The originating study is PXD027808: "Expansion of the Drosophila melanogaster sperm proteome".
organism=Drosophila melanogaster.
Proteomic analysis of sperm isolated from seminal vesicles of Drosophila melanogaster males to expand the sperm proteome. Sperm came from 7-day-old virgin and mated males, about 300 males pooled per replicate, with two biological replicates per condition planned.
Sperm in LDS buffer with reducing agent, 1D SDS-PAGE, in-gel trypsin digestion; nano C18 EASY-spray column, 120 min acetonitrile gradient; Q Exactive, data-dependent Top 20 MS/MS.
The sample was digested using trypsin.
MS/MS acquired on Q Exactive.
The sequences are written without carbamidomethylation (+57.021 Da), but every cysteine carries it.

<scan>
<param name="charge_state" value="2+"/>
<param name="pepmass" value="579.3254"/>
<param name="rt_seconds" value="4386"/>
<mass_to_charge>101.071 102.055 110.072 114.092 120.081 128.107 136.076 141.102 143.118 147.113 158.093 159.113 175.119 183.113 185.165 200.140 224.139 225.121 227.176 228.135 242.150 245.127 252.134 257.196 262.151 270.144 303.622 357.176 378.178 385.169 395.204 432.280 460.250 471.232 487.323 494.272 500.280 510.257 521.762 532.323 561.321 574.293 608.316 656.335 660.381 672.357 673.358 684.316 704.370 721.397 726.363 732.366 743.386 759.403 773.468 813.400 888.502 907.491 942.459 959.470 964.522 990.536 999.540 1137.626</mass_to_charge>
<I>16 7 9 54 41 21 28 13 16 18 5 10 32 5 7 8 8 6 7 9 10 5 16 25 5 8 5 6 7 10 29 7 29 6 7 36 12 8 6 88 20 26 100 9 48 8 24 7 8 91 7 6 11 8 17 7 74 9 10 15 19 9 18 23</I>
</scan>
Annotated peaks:
* 147.113 = y1+ +K
* 432.280 = y4+ +ATL
* 561.321 = y5+ +E
* 660.381 = y6+ +V
* 773.468 = y7+ +L
* 888.502 = y8+ +D
* 270.144 = b2+ +[+42.0106]-VQ
* 385.169 = b3+ +D
* 726.363 = b6+ +LVE
* 999.540 = y9-NH3+
* 252.134 = b2-H2O+
* 114.092 = a1+
* 242.150 = a2+
* 357.176 = a3+
* 101.071 = immonium Q
* 102.055 = immonium E
Assignment: [+42.0106]-VQDLVEATLK (strong, 90%)
PTMs: acetylation on the N-terminus
Error: +2.0 ppm
Share of listed intensity explained: 28%
Cleavages seen: 6 of 9
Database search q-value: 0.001
Protein: Pyruvate dehydrogenase E1 component subunit beta, mitochondrial (Pdhb, Q7K5K3)
Order taken from the database: V1-Q2, A7-L9